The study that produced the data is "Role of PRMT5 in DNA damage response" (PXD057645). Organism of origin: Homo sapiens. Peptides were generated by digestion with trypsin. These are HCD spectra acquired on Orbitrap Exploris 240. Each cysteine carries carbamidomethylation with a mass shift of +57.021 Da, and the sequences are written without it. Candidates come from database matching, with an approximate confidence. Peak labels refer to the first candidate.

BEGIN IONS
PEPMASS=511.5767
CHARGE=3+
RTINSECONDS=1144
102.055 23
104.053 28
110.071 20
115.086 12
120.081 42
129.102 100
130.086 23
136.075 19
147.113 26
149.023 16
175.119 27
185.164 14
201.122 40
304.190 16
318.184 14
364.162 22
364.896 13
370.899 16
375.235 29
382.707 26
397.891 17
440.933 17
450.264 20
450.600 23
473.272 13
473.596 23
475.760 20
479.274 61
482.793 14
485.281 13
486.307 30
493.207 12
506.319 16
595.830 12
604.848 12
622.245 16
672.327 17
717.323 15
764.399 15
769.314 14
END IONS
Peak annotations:
147.113	y1 +K
364.162	y3 +GC
493.207	y4 +E
622.245	y5 +E
769.314	y6 +F
717.323	y11 2+
506.319	b4
318.184	b5 2+ +E
764.399	b6 +E
382.707	b6 2+
129.102	y1-H2O
130.086	y1-NH3
185.164	a2
102.055	imm E
110.071	imm H
120.081	imm F
Match: VLRHEEFEEGCK [99%]
PTMs: only the fixed ones
Matched intensity: 44%
Bond coverage: 8 of 11
Neutral mass: 1531.708 Da